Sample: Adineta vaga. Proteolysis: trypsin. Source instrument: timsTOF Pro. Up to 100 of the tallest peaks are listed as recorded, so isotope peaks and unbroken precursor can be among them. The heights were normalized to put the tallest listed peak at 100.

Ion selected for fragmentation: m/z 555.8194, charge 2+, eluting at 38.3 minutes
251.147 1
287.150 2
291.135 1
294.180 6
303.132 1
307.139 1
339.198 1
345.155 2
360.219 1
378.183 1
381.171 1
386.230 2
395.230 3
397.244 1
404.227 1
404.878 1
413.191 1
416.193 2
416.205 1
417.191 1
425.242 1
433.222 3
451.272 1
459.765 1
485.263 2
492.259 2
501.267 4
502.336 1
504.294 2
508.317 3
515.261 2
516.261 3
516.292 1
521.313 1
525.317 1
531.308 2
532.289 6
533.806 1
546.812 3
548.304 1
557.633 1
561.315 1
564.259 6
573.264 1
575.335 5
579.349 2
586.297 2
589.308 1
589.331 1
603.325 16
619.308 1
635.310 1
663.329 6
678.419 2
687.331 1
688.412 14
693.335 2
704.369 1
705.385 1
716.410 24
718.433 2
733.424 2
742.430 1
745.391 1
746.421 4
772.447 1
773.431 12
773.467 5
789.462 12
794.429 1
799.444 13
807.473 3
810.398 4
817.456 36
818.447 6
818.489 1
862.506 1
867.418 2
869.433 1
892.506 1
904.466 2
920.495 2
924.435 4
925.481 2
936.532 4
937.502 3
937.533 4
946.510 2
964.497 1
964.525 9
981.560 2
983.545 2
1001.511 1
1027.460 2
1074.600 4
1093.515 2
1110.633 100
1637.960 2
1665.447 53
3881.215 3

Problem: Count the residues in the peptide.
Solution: Length: 9 residues.

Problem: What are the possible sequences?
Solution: FREVALTFK (99%)

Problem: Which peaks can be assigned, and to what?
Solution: 287.150 b2-NH3, 294.180 y2, 395.230 y3, 416.193 b3-NH3, 433.222 b3, 504.294 a4, 508.317 y4, 515.261 b4-NH3, 532.289 b4, 546.812 precursor-H2O++, 575.335 a5, 579.349 y5, 586.297 b5-NH3, 603.325 b5, 678.419 y6, 688.412 a6, 716.410 b6, 789.462 a7, 799.444 b7-H2O, 817.456 b7, 936.532 a8, 937.533 a8 isotope, 946.510 b8-H2O, 964.525 b8, 1110.633 precursor
Likely interfering peptide: STGGFVWAC(cam)K [z=2] - 303.132 b4, 378.183 y3, 564.259 y4, 663.329 y5, 810.398 y6, 867.418 y7, 924.435 y8